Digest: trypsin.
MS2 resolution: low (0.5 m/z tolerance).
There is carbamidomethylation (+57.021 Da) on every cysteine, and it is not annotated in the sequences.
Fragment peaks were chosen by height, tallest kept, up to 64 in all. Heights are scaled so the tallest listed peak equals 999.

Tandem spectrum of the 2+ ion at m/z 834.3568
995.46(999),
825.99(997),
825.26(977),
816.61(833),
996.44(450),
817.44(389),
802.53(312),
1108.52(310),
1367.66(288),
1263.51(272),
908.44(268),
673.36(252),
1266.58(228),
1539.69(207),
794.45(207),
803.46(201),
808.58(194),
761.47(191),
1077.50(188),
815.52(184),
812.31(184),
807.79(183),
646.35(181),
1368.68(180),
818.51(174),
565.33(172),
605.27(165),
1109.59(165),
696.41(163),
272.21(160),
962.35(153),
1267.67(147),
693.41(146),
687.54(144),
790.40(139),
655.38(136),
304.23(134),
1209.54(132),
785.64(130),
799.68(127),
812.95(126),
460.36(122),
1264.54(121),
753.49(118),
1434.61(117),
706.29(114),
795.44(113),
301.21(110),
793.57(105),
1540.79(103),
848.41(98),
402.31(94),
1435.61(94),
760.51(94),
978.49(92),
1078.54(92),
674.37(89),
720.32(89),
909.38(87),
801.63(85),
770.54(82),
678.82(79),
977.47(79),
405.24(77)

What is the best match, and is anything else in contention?
M(ox)EQGEDNSDGELISK
ID confidence: firm, 99%
Other candidates: -

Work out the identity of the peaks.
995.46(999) none,
825.99(997) none,
825.26(977) parent-H2O(2+),
816.61(833) none,
996.44(450) none,
817.44(389) none,
802.53(312) none,
1108.52(310) none,
1367.66(288) none,
1263.51(272) y12,
908.44(268) none,
673.36(252) none,
1266.58(228) none,
1539.69(207) none,
794.45(207) none,
803.46(201) none,
808.58(194) none,
761.47(191) y7,
1077.50(188) y10,
815.52(184) none,
812.31(184) none,
807.79(183) none,
646.35(181) y6,
1368.68(180) none,
818.51(174) none,
565.33(172) none,
605.27(165) none,
1109.59(165) none,
696.41(163) y13(2+),
272.21(160) none,
962.35(153) y9,
1267.67(147) none,
693.41(146) none,
687.54(144) none,
790.40(139) none,
655.38(136) none,
304.23(134) none,
1209.54(132) none,
785.64(130) none,
799.68(127) none,
812.95(126) none,
460.36(122) y4,
1264.54(121) y12+i,
753.49(118) none,
1434.61(117) b13,
706.29(114) b6,
795.44(113) none,
301.21(110) none,
793.57(105) none,
1540.79(103) none,
848.41(98) y8,
402.31(94) none,
1435.61(94) b13+i,
760.51(94) none,
978.49(92) none,
1078.54(92) y10+i,
674.37(89) none,
720.32(89) none,
909.38(87) none,
801.63(85) none,
770.54(82) none,
678.82(79) none,
977.47(79) none,
405.24(77) b3

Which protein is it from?
Sugar phosphate transporter domain-containing protein (A0A8W8M5P0), residues 757 to 771 (not unique: other genes encoding it, 2).

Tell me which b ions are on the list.
b3, b6 and b13.

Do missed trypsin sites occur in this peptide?
Missed sites: 0.